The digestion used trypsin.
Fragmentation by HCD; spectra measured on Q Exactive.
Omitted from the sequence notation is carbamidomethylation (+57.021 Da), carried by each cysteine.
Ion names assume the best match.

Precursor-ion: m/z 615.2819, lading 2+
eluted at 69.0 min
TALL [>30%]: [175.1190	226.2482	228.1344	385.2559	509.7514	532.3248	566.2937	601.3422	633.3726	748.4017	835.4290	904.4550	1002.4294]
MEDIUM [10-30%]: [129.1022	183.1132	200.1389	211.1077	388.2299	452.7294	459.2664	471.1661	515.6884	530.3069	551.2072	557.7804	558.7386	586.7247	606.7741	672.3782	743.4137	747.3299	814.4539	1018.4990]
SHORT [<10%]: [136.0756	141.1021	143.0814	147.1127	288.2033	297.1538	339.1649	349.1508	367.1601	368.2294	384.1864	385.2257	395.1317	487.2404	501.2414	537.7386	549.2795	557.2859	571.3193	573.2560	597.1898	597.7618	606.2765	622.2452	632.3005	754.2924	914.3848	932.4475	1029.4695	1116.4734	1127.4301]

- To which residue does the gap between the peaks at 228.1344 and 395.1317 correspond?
  Gap: 166.9973 | Match: serine (S) with phosphorylation | Residue mass: 166.9984

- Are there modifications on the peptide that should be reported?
  Yes. Mods: phosphorylation on S3.

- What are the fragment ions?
  y1 +R at 175.1190, y2 +L at 288.2033, y3 +P at 385.2559, y4 +F at 532.3248, y5 +T at 633.3726, y6 +D at 748.4017, y7 +S at 835.4290, y8 +S(+79.97) at 1002.4294, y9 +N at 1116.4734, y9++ at 558.7386, b2 +LN at 228.1344, b3 +S(+79.97) at 395.1317, b5 +SD at 597.1898, y3-NH3 at 368.2294, y8-H3PO4 at 904.4550, y8-H3PO4++ at 452.7294, y9-H3PO4 at 1018.4990, y9-H3PO4++ at 509.7514, b2-NH3 at 211.1077, b3-H3PO4 at 297.1538, b4-H3PO4 at 384.1864, b7-H3PO4 at 747.3299, a2 at 200.1389, p-H3PO4++ at 566.2937, p-H2O++ at 606.2765, p-NH3++ at 606.7741

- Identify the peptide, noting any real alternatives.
  LNS(+79.97)SDTFPLR, 99%

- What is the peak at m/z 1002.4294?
  Ion y8 is the peak at m/z 1002.4294: the last 8 residues (SSDTFPLR), charge 1+.

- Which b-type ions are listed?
  b2, b3 and b5.

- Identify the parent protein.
  Translation initiation factor eIF2B subunit delta (At5g38640, A0A654G655), residues 67 to 76 (other genes whose proteins hold it: 1).

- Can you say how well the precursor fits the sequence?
  Error in ppm: +0.3 (calculated m/z 615.2817).